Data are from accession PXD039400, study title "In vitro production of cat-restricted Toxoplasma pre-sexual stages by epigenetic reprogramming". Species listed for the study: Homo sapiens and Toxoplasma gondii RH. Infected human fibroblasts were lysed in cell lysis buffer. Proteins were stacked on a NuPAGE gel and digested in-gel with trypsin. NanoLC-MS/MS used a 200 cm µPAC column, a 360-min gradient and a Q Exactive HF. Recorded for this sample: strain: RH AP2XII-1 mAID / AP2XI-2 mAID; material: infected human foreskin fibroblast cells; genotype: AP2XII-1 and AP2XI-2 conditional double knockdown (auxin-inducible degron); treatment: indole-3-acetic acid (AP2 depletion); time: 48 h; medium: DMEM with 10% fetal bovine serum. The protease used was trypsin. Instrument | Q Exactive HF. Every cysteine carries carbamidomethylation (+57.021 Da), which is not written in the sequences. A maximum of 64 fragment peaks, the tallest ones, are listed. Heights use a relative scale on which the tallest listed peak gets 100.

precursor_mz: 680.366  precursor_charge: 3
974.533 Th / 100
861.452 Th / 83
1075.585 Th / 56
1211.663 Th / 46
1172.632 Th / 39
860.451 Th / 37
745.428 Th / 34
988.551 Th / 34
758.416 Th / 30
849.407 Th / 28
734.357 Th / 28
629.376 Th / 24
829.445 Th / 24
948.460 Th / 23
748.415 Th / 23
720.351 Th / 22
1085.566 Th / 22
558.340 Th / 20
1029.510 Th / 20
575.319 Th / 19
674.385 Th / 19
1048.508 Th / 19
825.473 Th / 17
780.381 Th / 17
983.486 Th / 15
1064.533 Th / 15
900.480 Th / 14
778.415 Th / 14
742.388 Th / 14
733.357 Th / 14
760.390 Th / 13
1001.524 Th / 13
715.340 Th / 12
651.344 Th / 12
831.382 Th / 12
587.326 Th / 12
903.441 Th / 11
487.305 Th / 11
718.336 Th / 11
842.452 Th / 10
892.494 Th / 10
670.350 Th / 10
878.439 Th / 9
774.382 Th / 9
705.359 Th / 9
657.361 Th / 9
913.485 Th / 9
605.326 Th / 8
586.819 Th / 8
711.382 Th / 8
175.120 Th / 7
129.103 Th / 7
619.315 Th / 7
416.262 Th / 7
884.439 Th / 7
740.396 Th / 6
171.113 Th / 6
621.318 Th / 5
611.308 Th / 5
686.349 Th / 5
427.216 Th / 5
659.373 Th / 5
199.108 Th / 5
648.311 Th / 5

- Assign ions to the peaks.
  {"y1": 175.120, "y4": 416.262, "y5": 487.305, "y6": 558.340, "y7": 629.376, "y8": 758.416, "y9": 829.445, "y10": 900.480, "y11": 1001.524, "y13": 1211.663, "y8-H2O": 740.396}

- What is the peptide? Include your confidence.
  DVGPTTEKPLTAAEAAAAVAR (confidence 99%)

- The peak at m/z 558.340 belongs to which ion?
  The m/z 558.340 peak is y6, meaning the last 6 residues (AAAVAR), charge 1+.

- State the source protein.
  Uncharacterized protein (BN1205_018820, A0A0F7V1X1, Toxoplasma gondii), residues 1698 to 1718; number of other genes with the same peptide: 1.

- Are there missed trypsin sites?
  None present.

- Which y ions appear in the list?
  y1, y4, y5, y6, y7, y8, y9, y10, y11 and y13.